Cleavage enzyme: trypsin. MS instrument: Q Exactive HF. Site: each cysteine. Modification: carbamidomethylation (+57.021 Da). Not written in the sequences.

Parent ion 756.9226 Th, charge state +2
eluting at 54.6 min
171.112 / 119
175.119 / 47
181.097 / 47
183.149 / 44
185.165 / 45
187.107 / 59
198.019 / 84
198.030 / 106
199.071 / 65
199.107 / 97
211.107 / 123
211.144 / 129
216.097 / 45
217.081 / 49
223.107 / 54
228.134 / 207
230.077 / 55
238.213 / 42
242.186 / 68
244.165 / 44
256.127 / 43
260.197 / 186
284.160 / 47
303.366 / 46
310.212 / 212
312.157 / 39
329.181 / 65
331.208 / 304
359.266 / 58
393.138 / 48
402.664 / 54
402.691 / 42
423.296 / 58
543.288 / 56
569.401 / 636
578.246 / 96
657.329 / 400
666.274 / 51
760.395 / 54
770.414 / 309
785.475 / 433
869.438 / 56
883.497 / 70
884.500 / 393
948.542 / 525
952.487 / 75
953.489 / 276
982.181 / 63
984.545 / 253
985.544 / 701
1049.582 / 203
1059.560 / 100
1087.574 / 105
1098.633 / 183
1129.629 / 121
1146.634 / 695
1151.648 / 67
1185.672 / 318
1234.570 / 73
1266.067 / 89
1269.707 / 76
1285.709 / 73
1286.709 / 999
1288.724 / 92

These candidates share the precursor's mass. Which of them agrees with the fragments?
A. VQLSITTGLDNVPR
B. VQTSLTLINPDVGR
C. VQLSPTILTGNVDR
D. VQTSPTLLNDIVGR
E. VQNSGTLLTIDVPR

Choose B, VQTSLTLINPDVGR. b and y ion matches: 4 for A, 10 for B, 3 for C, 5 for D and 3 for E.

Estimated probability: 0.99
What each peak is:
175.119: y1
211.107: b2-NH3
228.134: b2
312.157: b3-NH3
329.181: b3
331.208: y3
543.288: y5
657.329: y6
770.414: y7
883.497: y8
984.545: y9
1285.709: y12
Looks chimeric with: VSSYNDVGSSEPTYSEPLVIK (3+), giving b2 187.107, y2 260.197, y3 359.266, y5 569.401, b6 666.274, y7 785.475, y8 948.542, y9 1049.582, y10 1146.634